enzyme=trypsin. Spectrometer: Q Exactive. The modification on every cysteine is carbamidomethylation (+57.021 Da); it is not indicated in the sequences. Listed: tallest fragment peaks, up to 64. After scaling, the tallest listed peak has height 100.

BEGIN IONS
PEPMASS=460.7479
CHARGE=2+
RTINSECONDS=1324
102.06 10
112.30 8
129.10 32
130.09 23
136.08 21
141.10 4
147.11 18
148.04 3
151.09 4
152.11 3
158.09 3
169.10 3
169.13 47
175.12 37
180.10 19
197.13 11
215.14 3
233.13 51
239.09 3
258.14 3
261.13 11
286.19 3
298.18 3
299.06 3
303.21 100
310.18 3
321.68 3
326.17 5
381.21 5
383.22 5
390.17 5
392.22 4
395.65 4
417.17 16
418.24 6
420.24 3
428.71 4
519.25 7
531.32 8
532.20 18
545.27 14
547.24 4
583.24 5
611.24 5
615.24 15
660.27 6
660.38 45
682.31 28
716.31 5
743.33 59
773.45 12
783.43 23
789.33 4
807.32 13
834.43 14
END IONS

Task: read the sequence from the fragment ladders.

Neutral precursor mass: 919.481 Da, from m/z 460.7479 at charge 2+.

y series, C-terminal end first, starting from the mass of water plus a proton (19.018):
y1 175.12: +156.10 = R
y2 303.21: +128.09 = K
y3 418.24: +115.03 = D
y4 531.32: +113.08 = L/I
y6 773.45: +242.13 = a gap, perhaps E + L/I, or K + N
Step from the final y ion to the whole peptide (MH+): 147.04 = M(+15.99)

b-ion ladder, read starting at the N-terminus, from a single proton (1.007):
b2 261.13: +260.12 = a gap, perhaps L/I + M(+15.99), or P + Y
b3 390.17: +129.04 = E

From b 261.13, y 773.45 and the neutral mass: 113.08 = L/I

The sequence assigned to this spectrum is M[Oxidation]IELDKR, and its computed mass is 919.480 Da. These steps cannot tell L from I.

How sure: 99%
Peak identities: 175.12 -> y1, 303.21 -> y2, 418.24 -> y3, 531.32 -> y4, 773.45 -> y6, 261.13 -> b2, 390.17 -> b3, 158.09 -> y1-NH3, 286.19 -> y2-NH3, 321.68 -> y5-H2O++, 197.13 -> b2-CH4SO, 326.17 -> b3-CH4SO, 233.13 -> a2, 102.06 -> imm(E)